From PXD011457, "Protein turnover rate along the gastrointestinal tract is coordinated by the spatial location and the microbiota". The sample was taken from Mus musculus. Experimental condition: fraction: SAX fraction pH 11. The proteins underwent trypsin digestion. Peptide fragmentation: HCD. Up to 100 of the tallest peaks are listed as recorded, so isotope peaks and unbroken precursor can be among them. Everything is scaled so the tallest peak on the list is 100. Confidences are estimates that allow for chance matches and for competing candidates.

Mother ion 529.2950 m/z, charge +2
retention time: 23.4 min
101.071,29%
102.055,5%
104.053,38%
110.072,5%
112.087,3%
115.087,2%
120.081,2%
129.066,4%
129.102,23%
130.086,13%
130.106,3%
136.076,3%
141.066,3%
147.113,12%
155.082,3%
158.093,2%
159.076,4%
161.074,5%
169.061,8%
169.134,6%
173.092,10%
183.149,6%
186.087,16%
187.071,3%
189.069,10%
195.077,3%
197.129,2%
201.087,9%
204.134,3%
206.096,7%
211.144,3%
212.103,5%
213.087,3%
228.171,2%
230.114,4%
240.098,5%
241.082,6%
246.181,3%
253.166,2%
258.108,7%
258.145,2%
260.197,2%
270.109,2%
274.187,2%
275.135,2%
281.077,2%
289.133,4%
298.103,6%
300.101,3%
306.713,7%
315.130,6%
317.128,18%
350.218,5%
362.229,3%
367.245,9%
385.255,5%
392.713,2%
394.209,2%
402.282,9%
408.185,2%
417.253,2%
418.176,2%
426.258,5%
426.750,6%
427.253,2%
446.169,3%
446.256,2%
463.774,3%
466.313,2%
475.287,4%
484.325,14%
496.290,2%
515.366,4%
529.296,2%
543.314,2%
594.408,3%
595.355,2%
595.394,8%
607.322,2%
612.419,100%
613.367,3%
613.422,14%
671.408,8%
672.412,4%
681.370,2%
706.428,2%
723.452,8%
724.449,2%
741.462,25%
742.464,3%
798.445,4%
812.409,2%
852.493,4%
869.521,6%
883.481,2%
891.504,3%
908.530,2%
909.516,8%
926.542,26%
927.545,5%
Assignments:
- y1+, 147.113
- y2+, 246.181
- y3+, 402.282
- y4+, 515.366
- y5+, 612.419
- y5++, 306.713
- y6+, 741.462
- y7+, 869.521
- y8+, 926.542
- y8++, 463.774
- b2+, 189.069
- b3+, 317.128
- b4+, 446.169
- b7+, 812.409
- y1-H2O+, 129.102
- y1-NH3+, 130.086
- y2-H2O+, 228.171
- y3-NH3+, 385.255
- y5-NH3+, 595.394
- y6-H2O+, 723.452
- y6-H2O++, 362.229
- y7-NH3+, 852.493
- y7-H2O++, 426.258
- y7-NH3++, 426.750
- y8-H2O+, 908.530
- y8-NH3+, 909.516
- b3-NH3+, 300.101
- a2+, 161.074
- a3+, 289.133
- a4+, 418.176
- prec++, 529.296
- internal GQ-CO, 158.093
- internal PI-CO, 183.149
- internal GQ, 186.087
- internal PI, 211.144
- internal QE-CO, 230.114
- internal QE-H2O, 240.098
- internal QE, 258.108
- internal GQE, 315.130
- internal PIR, 367.245
- internal PIRV, 466.313
- internal EPIR, 496.290
- immonium Q, 101.071
- immonium E, 102.055
- immonium M, 104.053
- immonium R-NH3, 112.087
- y1-H2O+ iso1, 130.106
- y7-NH3++ iso1, 427.253
- y5+ iso1, 613.422
- y6+ iso1, 742.464
- y8+ iso1, 927.545
Sequence: MGQEPIRVK (very strong, 99%)
Mods: none
Elemental formula: C45H80N14O13S
Error: +0.4 ppm
Share of listed intensity explained: 73%
Bonds covered: 8 of 8
Measured neutral mass: 1056.575 Da